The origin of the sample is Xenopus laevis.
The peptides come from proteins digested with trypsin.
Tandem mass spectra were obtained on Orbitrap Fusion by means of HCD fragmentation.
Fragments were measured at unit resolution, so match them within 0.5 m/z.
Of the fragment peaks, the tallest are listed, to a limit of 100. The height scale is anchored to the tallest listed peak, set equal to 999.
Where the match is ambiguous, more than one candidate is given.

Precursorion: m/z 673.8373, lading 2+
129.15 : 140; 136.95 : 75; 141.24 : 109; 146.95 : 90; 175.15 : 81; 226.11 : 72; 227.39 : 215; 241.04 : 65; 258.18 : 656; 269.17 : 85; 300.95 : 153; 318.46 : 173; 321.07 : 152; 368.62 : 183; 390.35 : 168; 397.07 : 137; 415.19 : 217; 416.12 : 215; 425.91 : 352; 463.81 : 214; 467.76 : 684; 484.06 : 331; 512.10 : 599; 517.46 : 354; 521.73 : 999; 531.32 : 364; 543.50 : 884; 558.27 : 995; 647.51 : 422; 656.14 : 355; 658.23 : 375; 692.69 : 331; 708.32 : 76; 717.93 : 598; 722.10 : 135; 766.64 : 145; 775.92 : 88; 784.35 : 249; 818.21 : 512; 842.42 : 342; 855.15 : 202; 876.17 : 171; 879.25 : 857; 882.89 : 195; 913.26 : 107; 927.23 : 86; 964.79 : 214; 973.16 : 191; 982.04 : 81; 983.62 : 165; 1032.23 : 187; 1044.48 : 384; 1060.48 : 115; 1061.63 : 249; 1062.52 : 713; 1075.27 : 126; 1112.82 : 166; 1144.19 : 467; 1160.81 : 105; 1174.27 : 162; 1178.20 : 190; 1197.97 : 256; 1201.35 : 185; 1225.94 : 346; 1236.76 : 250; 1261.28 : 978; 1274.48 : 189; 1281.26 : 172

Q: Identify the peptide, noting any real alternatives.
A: WVPEITHHCPK
Confidence: very strong
Competing matches: -

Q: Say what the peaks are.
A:
y1-H2O	129.15
y1	146.95
y2-H2O	226.11
a2	258.18
y4	484.06
b4	512.10
y9 2+	531.32
b6-H2O	708.32
y6	722.10
y9	1061.63
y10	1160.81

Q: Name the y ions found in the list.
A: y1, y4, y6, y9 and y10.

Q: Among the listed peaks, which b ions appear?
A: b4.

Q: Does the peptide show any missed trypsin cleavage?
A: None were missed.

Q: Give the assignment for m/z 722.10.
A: m/z 722.10 is labelled y6, which refers to the last 6 residues (THHCPK), charge 1+.